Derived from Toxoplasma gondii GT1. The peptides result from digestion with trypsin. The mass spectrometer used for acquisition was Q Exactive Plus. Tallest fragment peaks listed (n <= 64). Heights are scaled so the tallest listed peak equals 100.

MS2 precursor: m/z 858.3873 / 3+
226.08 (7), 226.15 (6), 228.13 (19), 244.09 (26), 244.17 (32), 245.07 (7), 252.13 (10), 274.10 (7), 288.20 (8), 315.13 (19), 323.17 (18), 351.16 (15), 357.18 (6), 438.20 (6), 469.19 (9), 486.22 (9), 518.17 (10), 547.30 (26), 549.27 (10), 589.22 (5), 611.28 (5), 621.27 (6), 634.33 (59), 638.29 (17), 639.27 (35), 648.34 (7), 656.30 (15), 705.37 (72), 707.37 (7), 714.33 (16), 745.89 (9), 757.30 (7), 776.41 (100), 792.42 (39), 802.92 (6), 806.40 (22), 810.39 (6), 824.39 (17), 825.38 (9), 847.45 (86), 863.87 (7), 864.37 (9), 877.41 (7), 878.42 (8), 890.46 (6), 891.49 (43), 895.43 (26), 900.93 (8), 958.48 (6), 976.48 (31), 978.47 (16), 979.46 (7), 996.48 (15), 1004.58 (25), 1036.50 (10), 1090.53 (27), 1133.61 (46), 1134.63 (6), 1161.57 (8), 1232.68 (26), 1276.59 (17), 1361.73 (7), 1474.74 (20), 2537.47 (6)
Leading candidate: QPAASNSPAATGDEDANEAAASC[+57.0215]VLR (high)
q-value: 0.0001
Fragment assignments: 226.08 -> int. NE-H2O, 244.09 -> int. NE, 245.07 -> int. DE, 274.10 -> int. TGD, 288.20 -> y2, 315.13 -> int. ANE, 351.16 -> b4-NH3, 438.20 -> b5-NH3, 547.30 -> y4, 634.33 -> y5, 638.29 -> b7-H2O, 639.27 -> b7-NH3, 656.30 -> b7, 705.37 -> y6, 776.41 -> y7, 824.39 -> b9, 847.45 -> y8, 877.41 -> b10-H2O, 878.42 -> b10-H2O isotope, 895.43 -> b10, 958.48 -> y9-H2O, 976.48 -> y9, 978.47 -> b11-H2O, 979.46 -> b11-NH3, 996.48 -> b11, 1090.53 -> y10, 1161.57 -> y11, 1276.59 -> y12